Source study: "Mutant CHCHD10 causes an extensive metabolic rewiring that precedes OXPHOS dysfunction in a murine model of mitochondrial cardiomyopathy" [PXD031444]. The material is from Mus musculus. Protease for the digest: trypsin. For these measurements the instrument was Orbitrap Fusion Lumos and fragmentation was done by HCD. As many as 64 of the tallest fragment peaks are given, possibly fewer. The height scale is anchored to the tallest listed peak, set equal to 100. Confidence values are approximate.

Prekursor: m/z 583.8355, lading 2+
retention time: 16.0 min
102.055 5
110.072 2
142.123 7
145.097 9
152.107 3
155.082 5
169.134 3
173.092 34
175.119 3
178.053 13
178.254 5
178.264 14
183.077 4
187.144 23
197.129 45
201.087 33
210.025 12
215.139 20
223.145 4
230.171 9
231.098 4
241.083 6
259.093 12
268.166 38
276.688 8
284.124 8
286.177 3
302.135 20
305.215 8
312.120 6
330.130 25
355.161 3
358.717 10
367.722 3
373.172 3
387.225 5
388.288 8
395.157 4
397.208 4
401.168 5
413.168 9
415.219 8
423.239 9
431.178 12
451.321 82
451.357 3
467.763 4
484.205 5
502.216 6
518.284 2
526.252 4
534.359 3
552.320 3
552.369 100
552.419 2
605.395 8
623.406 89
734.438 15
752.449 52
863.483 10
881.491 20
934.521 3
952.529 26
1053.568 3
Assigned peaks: y1 = 451.321, y2 = 552.369, y3 = 623.406, y4 = 752.449, y5 = 881.491, y6 = 952.529, y7 = 1053.568, b2 = 215.139, b3 = 286.177, b4 = 415.219, y2-H2O = 534.359, y3-H2O = 605.395, y4-H2O = 734.438, y4-H2O^2+ = 367.722, y5-H2O = 863.483, y6-H2O = 934.521, y6-H2O^2+ = 467.763, y7-H2O^2+ = 518.284, b2-H2O = 197.129, b3-H2O = 268.166, b4-H2O = 397.208, b5-H2O = 526.252, a2 = 187.144, a4 = 387.225, TA-CO internal = 145.097, TA-H2O internal = 155.082, TA internal = 173.092, AE-H2O internal = 183.077, AE internal = 201.087, EE-CO internal = 231.098, EE-H2O internal = 241.083, EE internal = 259.093, TAE-H2O internal = 284.124, TAE internal = 302.135, AEE-H2O internal = 312.120, AEE internal = 330.130, AEEA internal = 401.168, TAEE internal = 431.178, imm E = 102.055, tag ion = 305.215
Candidate peptides:
1) ITAEEATK[TMTpro] [confident]
Mods: a TMTpro tag on K8
Calculated monoisotopic mass: 1165.6515 Da
Bonds covered: 7 of 7
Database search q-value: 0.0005